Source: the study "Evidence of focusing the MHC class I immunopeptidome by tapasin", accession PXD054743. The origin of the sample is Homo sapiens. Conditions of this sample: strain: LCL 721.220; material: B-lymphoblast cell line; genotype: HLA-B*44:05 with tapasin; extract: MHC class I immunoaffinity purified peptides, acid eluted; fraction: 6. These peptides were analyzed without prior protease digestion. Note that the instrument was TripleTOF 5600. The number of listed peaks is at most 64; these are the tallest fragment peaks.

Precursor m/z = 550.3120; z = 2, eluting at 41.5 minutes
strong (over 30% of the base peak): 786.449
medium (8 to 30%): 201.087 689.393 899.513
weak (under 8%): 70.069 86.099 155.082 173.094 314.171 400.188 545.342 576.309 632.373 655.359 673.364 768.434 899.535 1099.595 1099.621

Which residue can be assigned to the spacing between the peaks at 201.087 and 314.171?
The distance between the peaks is 113.084, which fits the residue mass of leucine or isoleucine (L/I), 113.084.

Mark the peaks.
545.342 y_5 | 632.373 y_6 +S | 689.393 y_7 +G | 786.449 y_8 +P | 899.535 y_9 +L | 201.087 b_2 +AE | 314.171 b_3 +L | 768.434 y_8-H2O | 173.094 a_2 | 155.082 internal PG

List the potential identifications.
AELPGSSAVRL
Reliability: very strong, 99%

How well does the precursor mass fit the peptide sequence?
Expected m/z 550.3089; deviation +5.6 ppm.

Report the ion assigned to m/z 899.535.
The peak at m/z 899.535 belongs to y_9, i.e. the last 9 residues (LPGSSAVRL), charge 1+.